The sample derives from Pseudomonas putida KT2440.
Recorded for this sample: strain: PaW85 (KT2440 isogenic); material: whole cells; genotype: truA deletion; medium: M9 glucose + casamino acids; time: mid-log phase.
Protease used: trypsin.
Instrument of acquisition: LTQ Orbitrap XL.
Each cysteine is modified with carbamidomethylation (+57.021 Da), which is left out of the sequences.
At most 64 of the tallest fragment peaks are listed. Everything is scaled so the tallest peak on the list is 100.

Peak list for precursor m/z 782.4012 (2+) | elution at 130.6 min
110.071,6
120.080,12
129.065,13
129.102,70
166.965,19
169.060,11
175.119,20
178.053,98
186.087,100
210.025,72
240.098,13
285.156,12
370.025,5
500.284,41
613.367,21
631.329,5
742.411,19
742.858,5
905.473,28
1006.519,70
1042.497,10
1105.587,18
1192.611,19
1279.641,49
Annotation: 169.060 -> b2-NH3, 175.119 -> y1, 186.087 -> b2, 285.156 -> b3, 500.284 -> y4, 613.367 -> y5, 631.329 -> y11-H2O++, 742.411 -> y6, 905.473 -> y7, 1006.519 -> y8, 1105.587 -> y9, 1192.611 -> y10, 1279.641 -> y11
Top hit: GQVSSVTYELPVER (almost certain)
Monoisotopic mass: 1562.7940 Da
Error: -4.0 ppm
Matched intensity: 56%
Backbone bonds with an ion: 10 of 13
Protein: DUF4892 domain-containing protein (PP_4163, Q88FD5)
Order not shown by the fragments: G1-Q2, P11-E13